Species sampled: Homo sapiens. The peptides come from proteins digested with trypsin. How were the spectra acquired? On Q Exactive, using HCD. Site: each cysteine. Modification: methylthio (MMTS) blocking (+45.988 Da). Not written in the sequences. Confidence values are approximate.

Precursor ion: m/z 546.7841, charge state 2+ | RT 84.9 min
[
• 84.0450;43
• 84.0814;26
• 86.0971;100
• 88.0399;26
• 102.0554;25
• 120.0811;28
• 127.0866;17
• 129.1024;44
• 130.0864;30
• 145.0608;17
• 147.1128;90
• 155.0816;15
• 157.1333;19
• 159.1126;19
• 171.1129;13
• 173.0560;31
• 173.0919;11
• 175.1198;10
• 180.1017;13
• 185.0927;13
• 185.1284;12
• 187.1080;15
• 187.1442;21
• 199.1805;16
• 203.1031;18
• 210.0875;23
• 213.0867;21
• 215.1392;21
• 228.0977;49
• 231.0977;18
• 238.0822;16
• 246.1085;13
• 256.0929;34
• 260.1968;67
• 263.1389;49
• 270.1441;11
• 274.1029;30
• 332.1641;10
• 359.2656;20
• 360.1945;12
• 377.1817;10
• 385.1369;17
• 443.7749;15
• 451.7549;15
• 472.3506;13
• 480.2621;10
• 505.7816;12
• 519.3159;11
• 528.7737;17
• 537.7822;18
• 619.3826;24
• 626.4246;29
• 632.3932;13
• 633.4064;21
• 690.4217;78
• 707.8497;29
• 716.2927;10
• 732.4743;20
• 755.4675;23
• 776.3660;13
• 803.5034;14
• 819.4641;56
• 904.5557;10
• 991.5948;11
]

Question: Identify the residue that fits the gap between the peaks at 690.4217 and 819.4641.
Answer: They sit 129.0424 apart, and that matches glutamate (E) (residue mass 129.0426).

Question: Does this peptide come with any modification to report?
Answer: Yes. The peptide carries the following: oxidation on M6.

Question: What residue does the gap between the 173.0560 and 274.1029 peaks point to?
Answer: The match is threonine (T): gap 101.0469, residue mass 101.0477.

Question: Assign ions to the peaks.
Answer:
| m/z | ion |
|---|---|
| 147.1128 | y(1)+ |
| 260.1968 | y(2)+ |
| 359.2656 | y(3)+ |
| 472.3506 | y(4)+ |
| 619.3826 | y(5)+ |
| 690.4217 | y(6)+ |
| 819.4641 | y(7)+ |
| 173.0560 | b(2)+ |
| 274.1029 | b(3)+ |
| 129.1024 | y(1)-H2O+ |
| 130.0864 | y(1)-NH3+ |
| 626.4246 | y(6)-CH4SO+ |
| 755.4675 | y(7)-CH4SO+ |
| 451.7549 | y(8)-H2O++ |
| 480.2621 | y(9)-H2O++ |
| 256.0929 | b(3)-H2O+ |
| 385.1369 | b(4)-H2O+ |
| 716.2927 | b(7)-H2O+ |
| 88.0399 | a(1)+ |
| 145.0608 | a(2)+ |
| 246.1085 | a(3)+ |
| 537.7822 | precursor-H2O++ |
| 203.1031 | int(TE-CO) |
| 213.0867 | int(TE-H2O) |
| 231.0977 | int(TE) |
| 332.1641 | int(AM[Oxidation]L) |
| 360.1945 | int(M[Oxidation]LV) |
| 84.0450 | imm. E-H2O |
| 84.0814 | imm. K-NH3 |
| 86.0971 | imm. L/I |
| 102.0554 | imm. E |

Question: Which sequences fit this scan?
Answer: DGTEAM[Oxidation]LVLK
Est. probability: 0.99